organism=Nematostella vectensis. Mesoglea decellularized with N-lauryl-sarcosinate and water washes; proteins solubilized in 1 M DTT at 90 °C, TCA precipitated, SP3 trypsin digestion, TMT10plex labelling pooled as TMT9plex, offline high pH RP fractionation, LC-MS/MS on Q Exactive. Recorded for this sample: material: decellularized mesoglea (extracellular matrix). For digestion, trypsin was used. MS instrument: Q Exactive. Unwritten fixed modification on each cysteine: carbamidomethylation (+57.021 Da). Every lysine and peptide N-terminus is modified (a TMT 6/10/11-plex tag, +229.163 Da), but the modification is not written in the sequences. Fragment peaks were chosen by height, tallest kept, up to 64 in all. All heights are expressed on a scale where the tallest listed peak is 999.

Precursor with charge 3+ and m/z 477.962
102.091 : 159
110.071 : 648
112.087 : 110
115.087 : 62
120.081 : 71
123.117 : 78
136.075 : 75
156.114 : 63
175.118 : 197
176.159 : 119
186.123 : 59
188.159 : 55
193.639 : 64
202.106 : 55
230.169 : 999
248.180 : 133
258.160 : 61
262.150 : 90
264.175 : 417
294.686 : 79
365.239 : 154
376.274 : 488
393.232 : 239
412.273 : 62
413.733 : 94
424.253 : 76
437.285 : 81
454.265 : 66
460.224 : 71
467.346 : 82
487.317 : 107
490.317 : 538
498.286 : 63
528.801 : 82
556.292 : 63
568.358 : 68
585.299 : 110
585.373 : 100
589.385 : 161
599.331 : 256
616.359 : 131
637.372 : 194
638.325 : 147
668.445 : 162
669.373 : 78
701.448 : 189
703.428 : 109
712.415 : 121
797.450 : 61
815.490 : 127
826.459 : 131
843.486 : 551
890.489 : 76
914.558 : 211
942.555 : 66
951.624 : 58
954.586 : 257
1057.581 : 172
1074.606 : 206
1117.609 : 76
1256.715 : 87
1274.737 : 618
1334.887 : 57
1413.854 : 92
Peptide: RETLNVNK (almost certain)
Formula: C56[13C]8H112N16[15N]2O18; Monoisotopic mass: 1430.8611 Da; Intensity explained: 42%; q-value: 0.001; Source protein: 2-(3-amino-3-carboxypropyl)histidine synthase subunit 2 (dph2, A7SKJ3); Protein positions: 306-313; Neutral mass: 1430.864 Da; Order not shown by the fragments: none
What each peak is: 112.087 -> imm(R-NH3), 193.639 -> b1++, 230.169 -> intact tag, 258.160 -> b2++, 376.274 -> y1+, 413.733 -> b5-NH3++, 487.317 -> a2+, 490.317 -> y2+, 498.286 -> b2-NH3+, 528.801 -> b7++, 589.385 -> y3+, 599.331 -> b3-NH3+, 616.359 -> b3+, 703.428 -> y4+, 712.415 -> b4-NH3+, 815.490 -> a5+, 826.459 -> b5-NH3+, 843.486 -> b5+, 914.558 -> a6+, 942.555 -> b6+